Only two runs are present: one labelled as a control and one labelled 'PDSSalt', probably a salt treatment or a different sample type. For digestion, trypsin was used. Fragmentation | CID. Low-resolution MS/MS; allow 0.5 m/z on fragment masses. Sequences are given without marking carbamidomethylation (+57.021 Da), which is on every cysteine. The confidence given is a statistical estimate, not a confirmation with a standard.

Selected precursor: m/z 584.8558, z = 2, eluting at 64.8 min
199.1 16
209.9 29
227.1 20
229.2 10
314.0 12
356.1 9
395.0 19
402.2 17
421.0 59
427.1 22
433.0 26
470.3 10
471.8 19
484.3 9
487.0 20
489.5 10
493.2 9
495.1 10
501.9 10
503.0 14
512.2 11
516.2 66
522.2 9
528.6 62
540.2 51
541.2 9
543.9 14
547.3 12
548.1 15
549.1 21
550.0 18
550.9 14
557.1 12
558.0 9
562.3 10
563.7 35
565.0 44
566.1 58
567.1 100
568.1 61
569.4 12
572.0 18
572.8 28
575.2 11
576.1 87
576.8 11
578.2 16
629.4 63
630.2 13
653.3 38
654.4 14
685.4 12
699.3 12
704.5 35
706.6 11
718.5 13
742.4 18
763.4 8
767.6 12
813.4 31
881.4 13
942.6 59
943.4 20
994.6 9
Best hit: LIEALLNNIR [firm, 99%]
Formula: C52H93N15O15 | Calculated monoisotopic mass: 1167.6976 Da | Intensity explained: 44% | Cleavages seen: 9 of 9 | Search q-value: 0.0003 | Neutral mass: 1167.697 Da
Interpreted peaks:
199.1 16 a(2)
209.9 29 ?
227.1 20 b(2)
229.2 10 ?
314.0 12 ?
356.1 9 b(3)
395.0 19 ?
402.2 17 y(3)
421.0 59 ?
427.1 22 b(4)
433.0 26 ?
470.3 10 ?
471.8 19 y(8)^2
484.3 9 ?
487.0 20 ?
489.5 10 ?
493.2 9 ?
495.1 10 ?
501.9 10 ?
503.0 14 ?
512.2 11 ?
516.2 66 y(4)
522.2 9 b(5)-H2O
528.6 62 y(9)^2
540.2 51 b(5)
541.2 9 b(5) 13C
543.9 14 ?
547.3 12 ?
548.1 15 ?
549.1 21 ?
550.0 18 ?
550.9 14 ?
557.1 12 ?
558.0 9 ?
562.3 10 ?
563.7 35 ?
565.0 44 ?
566.1 58 ?
567.1 100 ?
568.1 61 ?
569.4 12 ?
572.0 18 ?
572.8 28 ?
575.2 11 ?
576.1 87 parent-H2O^2
576.8 11 ?
578.2 16 ?
629.4 63 y(5)
630.2 13 y(5) 13C
653.3 38 b(6)
654.4 14 b(6) 13C
685.4 12 ?
699.3 12 ?
704.5 35 ?
706.6 11 ?
718.5 13 ?
742.4 18 y(6)
763.4 8 ?
767.6 12 b(7)
813.4 31 y(7)
881.4 13 b(8)
942.6 59 y(8)
943.4 20 y(8) 13C
994.6 9 b(9)